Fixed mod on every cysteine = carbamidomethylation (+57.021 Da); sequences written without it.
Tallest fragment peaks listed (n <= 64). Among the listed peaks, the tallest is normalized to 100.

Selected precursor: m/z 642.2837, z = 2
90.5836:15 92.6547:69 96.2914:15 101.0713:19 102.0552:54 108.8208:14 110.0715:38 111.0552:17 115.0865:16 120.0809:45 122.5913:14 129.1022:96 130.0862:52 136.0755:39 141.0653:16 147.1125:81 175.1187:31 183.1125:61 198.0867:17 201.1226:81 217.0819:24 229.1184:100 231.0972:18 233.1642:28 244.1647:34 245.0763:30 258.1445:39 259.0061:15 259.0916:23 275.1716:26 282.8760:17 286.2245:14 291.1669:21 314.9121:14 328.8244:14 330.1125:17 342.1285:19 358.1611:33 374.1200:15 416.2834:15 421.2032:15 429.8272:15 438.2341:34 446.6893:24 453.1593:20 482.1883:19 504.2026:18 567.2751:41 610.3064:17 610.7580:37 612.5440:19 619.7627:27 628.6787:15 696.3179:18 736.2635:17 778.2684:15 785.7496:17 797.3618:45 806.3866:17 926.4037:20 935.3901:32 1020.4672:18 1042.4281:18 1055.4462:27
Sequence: LDEETEEYQK [0.99]
Mods: none; Chemical formula: C54H82N12O24; Calculated monoisotopic mass: 1282.5565 Da; Precursor error: -2.8 ppm; Matched intensity: 45%; Bonds covered: 8 of 9; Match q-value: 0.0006; Observed mass: 1282.553 Da; Residues the ladder does not order: L1-D2
Identified fragments: 101.0713 immonium Q; 102.0552 immonium E; 129.1022 y1-H2O; 130.0862 y1-NH3; 136.0755 immonium Y; 147.1125 y1; 201.1226 a2; 229.1184 b2; 258.1445 y2-NH3; 275.1716 y2; 358.1611 b3; 374.1200 int DEE; 421.2032 y3-NH3; 438.2341 y3; 567.2751 y4; 696.3179 y5; 797.3618 y6; 926.4037 y7; 1055.4462 y8

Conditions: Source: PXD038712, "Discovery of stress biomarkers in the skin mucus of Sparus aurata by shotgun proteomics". The sample was taken from Sparus aurata. Sample details: material: skin mucus; treatment: hypoxia. Peptides were generated by digestion with trypsin. Measurements were performed with Q Exactive as the instrument.